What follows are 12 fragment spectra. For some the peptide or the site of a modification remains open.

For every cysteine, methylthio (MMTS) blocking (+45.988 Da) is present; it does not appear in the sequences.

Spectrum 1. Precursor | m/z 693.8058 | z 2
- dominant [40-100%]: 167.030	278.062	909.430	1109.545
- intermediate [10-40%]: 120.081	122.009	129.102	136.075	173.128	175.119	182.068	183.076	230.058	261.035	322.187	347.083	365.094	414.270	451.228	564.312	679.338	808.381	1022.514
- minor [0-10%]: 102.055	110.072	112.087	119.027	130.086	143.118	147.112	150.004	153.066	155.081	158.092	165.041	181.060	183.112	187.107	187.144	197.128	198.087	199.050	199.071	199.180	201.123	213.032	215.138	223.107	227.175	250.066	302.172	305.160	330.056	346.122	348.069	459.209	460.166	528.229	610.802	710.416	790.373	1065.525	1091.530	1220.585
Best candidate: CQSLTEDLEFR 0.99
Elemental formula: C57H91N15O21S2 | Order taken from the database: C1-Q2
Peak labels: {"imm. E": 102.055, "imm. R-NH3": 112.087, "imm. F": 120.081, "a1": 122.009, "y1-NH3": 158.092, "internal SL-CO": 173.128, "y1": 175.119, "internal SL-H2O": 183.112, "internal LT-CO": 187.144, "internal LT-H2O": 197.128, "internal SL": 201.123, "internal LT": 215.138, "a2": 250.066, "b2-NH3": 261.035, "b2": 278.062, "internal SLT": 302.172, "y2-NH3": 305.160, "y2": 322.187, "internal TED": 346.122, "b3-H2O": 347.083, "b3-NH3": 348.069, "b3": 365.094, "y3": 451.228, "internal LTED": 459.209, "b4-H2O": 460.166, "y4": 564.312, "y5": 679.338, "y6-H2O": 790.373, "y6": 808.381, "y7": 909.430, "y8": 1022.514, "y9-H2O": 1091.530, "y9": 1109.545, "y10-NH3": 1220.585}

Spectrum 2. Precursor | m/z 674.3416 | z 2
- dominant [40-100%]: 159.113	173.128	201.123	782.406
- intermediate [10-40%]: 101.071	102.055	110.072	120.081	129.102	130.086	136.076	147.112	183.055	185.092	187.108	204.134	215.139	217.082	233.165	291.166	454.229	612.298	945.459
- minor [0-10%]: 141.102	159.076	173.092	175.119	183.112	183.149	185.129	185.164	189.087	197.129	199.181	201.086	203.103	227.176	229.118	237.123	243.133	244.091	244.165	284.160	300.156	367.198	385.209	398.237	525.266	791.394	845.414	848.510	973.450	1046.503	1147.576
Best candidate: SLTTYGLSAYSGK 0.99
Elemental formula: C60H94N14O21 | Order taken from the database: S1-L2, G6-L7
Peak labels: {"y1-H2O": 129.102, "y1-NH3": 130.086, "imm. Y": 136.076, "y1": 147.112, "internal SA": 159.076, "a2": 173.128, "b2-H2O": 183.112, "internal TT-H2O": 185.092, "y2-NH3": 187.108, "internal LT-H2O": 197.129, "b2": 201.123, "internal TT": 203.103, "y2": 204.134, "internal LT": 215.139, "b3-H2O": 284.160, "y3": 291.166, "b4-H2O": 385.209, "y4": 454.229, "y5": 525.266, "y6": 612.298, "y8": 782.406, "y9": 945.459, "y10": 1046.503}

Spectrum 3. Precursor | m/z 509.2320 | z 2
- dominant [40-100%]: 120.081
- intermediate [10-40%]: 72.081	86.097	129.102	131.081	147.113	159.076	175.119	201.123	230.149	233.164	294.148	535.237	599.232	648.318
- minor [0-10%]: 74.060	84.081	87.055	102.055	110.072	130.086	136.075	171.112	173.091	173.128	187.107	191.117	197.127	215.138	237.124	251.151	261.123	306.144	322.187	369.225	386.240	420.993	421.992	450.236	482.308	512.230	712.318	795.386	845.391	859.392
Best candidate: SAFLCGVM(ox)K 0.99
Elemental formula: C43H72N10O12S3 | Order taken from the database: S1-A2, G6-V7
Peak labels: {"imm. V": 72.081, "imm. K-NH3": 84.081, "imm. L/I": 86.097, "imm. F": 120.081, "y1-H2O": 129.102, "y1-NH3": 130.086, "a2": 131.081, "y1": 147.113, "b2": 159.076, "y2-CH4SO": 230.149, "y2": 294.148, "b3": 306.144, "y4-CH4SO": 386.240, "y4": 450.236, "y5-CH4SO": 535.237, "y5": 599.232, "y6-CH4SO": 648.318, "y6": 712.318, "y7-CH4SO": 795.386, "y7": 859.392}

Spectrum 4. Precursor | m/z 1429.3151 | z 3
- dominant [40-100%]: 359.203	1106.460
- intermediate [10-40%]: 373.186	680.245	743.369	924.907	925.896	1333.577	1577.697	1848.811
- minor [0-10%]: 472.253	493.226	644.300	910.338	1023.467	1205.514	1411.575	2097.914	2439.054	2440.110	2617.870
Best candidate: VEYTPYEEGLHSVDVTYDGSPVPSSPFQVPVTEGCDPSR 0.90
Elemental formula: C188H277N45O66S2 | Order taken from the database: V1-T4, P5-D18, G19-V22, P23-S25, P26-F27, P30-V31, T32-E33, G34-D36, P37-R39
Peak labels: {"y3": 359.203, "internal PFQ": 373.186, "internal PFQV": 472.253, "b4": 493.226, "internal PSSPFQ": 644.300, "y6": 680.245, "y8": 910.338, "y17(2+)": 924.907, "y10": 1106.460, "y11": 1205.514, "y12": 1333.577, "y14": 1577.697, "y17": 1848.811, "b18": 2097.914}

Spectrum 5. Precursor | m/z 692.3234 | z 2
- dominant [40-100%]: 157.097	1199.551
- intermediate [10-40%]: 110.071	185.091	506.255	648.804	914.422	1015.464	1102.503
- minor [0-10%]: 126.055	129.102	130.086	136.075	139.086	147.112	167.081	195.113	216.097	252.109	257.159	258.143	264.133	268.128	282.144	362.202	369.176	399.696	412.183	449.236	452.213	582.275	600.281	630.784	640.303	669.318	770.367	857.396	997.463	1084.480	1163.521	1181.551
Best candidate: SPPSTGSTYGSSQK 0.99
Elemental formula: C57H90N16O24 | Order taken from the database: S12-Q13
Peak labels: {"y1-H2O": 129.102, "y1-NH3": 130.086, "imm. Y": 136.075, "y1": 147.112, "a2": 157.097, "b2-H2O": 167.081, "b2": 185.091, "internal PP": 195.113, "internal SQ": 216.097, "y2-H2O": 257.159, "y2-NH3": 258.143, "b3-H2O": 264.133, "b3": 282.144, "y3": 362.202, "b4": 369.176, "y4": 449.236, "b5-H2O": 452.213, "y5": 506.255, "y12(2+)": 600.281, "y13(2+)": 648.804, "y6": 669.318, "y7": 770.367, "y8": 857.396, "y9": 914.422, "y10-H2O": 997.463, "y10": 1015.464, "y11-H2O": 1084.480, "y11": 1102.503, "y12": 1199.551}

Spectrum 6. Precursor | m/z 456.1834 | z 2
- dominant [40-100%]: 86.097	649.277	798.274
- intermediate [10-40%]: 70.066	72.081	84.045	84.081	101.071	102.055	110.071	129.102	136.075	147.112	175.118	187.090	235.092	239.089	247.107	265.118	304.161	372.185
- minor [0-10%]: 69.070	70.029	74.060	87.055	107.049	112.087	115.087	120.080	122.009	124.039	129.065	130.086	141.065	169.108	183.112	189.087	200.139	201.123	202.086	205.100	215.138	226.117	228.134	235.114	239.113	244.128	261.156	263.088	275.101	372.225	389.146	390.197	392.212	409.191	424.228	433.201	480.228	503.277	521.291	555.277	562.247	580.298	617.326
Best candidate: ICSEEER 0.99
Elemental formula: C34H58N10O15S2 | Order taken from the database: none
Peak labels: {"imm. E-H2O": 84.045, "imm. L/I": 86.097, "imm. E": 102.055, "imm. R-NH3": 112.087, "y1": 175.118, "a2": 235.092, "b2": 263.088, "y2": 304.161, "y3": 433.201, "y4": 562.247, "y5": 649.277, "y6": 798.274}

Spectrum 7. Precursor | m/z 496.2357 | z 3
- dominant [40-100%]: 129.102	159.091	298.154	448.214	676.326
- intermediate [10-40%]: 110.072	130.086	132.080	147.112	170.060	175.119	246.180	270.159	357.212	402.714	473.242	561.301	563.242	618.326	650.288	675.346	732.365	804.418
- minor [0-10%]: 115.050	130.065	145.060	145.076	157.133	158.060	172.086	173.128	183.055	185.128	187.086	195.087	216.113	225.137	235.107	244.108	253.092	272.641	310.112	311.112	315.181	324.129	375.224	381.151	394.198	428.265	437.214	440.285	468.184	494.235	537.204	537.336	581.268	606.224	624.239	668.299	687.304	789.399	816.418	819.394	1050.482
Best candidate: LADHGSSSGGGWEVK 0.99
Elemental formula: C63H95N19O23 | Order taken from the database: D3-H4
Peak labels: {"imm. H": 110.072, "y1-H2O": 129.102, "y1-NH3": 130.086, "y1": 147.112, "a2": 157.133, "imm. W": 159.091, "b2": 185.128, "y2": 246.180, "y4-NH3(2+)": 272.641, "internal DHG": 310.112, "internal ADH": 324.129, "y3-H2O": 357.212, "y3": 375.224, "internal ADHG": 381.151, "b4": 437.214, "b5": 494.235, "y4": 561.301, "b6": 581.268, "y5": 618.326, "b7-H2O": 650.288, "b7": 668.299, "y6": 675.346, "y14(2+)": 687.304, "y7": 732.365, "y8": 819.394, "y11": 1050.482}

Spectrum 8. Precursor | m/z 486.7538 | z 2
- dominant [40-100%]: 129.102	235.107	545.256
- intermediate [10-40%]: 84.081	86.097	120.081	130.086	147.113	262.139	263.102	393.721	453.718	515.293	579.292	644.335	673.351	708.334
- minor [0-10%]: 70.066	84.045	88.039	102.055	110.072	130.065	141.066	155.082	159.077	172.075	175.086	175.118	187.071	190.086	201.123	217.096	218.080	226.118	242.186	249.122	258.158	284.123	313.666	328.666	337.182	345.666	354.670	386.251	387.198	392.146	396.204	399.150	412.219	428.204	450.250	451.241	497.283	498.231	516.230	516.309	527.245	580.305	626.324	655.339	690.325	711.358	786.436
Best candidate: ADIKGPEDK 0.99
Elemental formula: C41H69N11O16 | Order taken from the database: A1-D2, G5-E7
Peak labels: {"imm. P": 70.066, "imm. E-H2O": 84.045, "imm. K-NH3": 84.081, "imm. L/I": 86.097, "imm. D": 88.039, "imm. E": 102.055, "y1-H2O": 129.102, "y1-NH3": 130.086, "y1": 147.113, "a2": 159.077, "b2": 187.071, "y2": 262.139, "internal GPE": 284.123, "y6-NH3(2+)": 328.666, "y6(2+)": 337.182, "y7(2+)": 393.721, "internal GPED": 399.150, "internal KGPE": 412.219, "y5-H2O": 527.245, "y5": 545.256, "y6-H2O": 655.339, "y6": 673.351, "y7": 786.436}

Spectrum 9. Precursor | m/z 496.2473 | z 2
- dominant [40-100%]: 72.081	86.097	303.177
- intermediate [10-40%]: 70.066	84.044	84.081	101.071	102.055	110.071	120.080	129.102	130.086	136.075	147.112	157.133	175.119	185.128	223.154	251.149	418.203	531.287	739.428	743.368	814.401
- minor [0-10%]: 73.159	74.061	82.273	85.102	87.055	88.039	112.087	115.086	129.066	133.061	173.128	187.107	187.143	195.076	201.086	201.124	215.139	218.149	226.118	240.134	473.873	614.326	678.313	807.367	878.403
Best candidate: LAEM(ox)LDQR 0.99
Elemental formula: C40H70N12O15S | Order taken from the database: E3-M4
Peak labels: {"imm. E-H2O": 84.044, "imm. L/I": 86.097, "imm. D": 88.039, "imm. Q": 101.071, "imm. E": 102.055, "imm. R-NH3": 112.087, "a2": 157.133, "y1": 175.119, "b2": 185.128, "y2": 303.177, "y3": 418.203, "y4": 531.287, "y5-CH4SO": 614.326, "y6-CH4SO": 743.368, "y6": 807.367, "y7-CH4SO": 814.401, "y7": 878.403}

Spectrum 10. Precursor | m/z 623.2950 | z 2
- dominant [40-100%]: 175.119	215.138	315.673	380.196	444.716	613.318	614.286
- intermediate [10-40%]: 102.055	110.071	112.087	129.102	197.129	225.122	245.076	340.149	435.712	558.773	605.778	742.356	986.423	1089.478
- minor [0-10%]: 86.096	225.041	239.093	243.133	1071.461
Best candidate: none found

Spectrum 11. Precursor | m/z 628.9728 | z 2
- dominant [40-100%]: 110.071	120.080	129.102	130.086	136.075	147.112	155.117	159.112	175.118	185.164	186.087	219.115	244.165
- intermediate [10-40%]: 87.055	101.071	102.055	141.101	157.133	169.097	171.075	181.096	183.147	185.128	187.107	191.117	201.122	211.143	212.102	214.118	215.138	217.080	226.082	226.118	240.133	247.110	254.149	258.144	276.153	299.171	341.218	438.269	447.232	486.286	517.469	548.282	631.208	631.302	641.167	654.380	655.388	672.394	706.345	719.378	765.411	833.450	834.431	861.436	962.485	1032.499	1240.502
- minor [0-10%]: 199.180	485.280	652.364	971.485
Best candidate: no peptide assigned

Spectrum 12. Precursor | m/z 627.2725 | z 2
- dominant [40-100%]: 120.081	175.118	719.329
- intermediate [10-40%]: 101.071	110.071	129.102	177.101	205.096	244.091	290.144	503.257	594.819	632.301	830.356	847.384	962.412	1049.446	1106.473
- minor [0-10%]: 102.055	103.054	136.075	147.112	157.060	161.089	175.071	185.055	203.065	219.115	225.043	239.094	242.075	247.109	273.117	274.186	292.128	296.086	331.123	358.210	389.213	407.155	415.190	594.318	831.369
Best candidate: none found

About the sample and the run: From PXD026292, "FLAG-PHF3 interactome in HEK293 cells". In terms of species, the sample is from Homo sapiens. The study identifies PHF3 as a reader of the phosphorylated RNA polymerase II C-terminal domain and a regulator of transcription and mRNA stability. This dataset maps the PHF3 interactome: FLAG-tagged PHF3 was transiently expressed in HEK293T cells and immunoprecipitated with anti-FLAG beads, with empty-vector immunoprecipitations as controls, across several independent experiments. Enzyme: trypsin. Instrument = Q Exactive; fragmentation = HCD.